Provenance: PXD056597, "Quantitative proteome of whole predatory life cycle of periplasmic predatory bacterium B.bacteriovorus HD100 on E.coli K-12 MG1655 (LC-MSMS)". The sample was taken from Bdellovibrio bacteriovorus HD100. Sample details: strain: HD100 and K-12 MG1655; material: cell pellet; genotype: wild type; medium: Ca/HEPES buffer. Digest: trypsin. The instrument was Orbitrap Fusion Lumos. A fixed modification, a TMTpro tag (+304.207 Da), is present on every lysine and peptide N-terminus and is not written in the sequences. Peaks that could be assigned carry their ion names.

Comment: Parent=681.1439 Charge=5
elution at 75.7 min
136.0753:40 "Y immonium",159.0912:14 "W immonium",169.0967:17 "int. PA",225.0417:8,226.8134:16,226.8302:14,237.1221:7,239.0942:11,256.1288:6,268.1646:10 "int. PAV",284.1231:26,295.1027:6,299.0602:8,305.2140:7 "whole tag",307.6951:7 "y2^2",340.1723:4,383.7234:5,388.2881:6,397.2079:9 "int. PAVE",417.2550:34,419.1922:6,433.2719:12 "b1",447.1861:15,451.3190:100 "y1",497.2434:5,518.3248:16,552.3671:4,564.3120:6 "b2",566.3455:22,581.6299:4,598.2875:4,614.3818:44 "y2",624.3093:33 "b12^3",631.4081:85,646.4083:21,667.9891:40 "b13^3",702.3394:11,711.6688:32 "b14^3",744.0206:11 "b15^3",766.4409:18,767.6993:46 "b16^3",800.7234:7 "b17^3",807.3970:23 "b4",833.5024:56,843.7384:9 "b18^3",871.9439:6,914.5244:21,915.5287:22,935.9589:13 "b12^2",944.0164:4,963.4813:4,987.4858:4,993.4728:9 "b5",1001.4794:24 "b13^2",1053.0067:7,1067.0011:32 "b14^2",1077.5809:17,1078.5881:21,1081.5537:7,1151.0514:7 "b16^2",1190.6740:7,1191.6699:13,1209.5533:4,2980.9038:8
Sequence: QMDQWVELNRHEMMPAVEASTYK
Confidence: secure, 99%
Modified residues: only the fixed ones
Precursor error: -0.9 ppm
Backbone bonds with an ion: 13 of 22
From protein: Uncharacterized protein (Bd2058, Q6MLF3)
Position in protein: 87-109
Stretches of unproven order: D3-Q4, V6-E12, A19-T21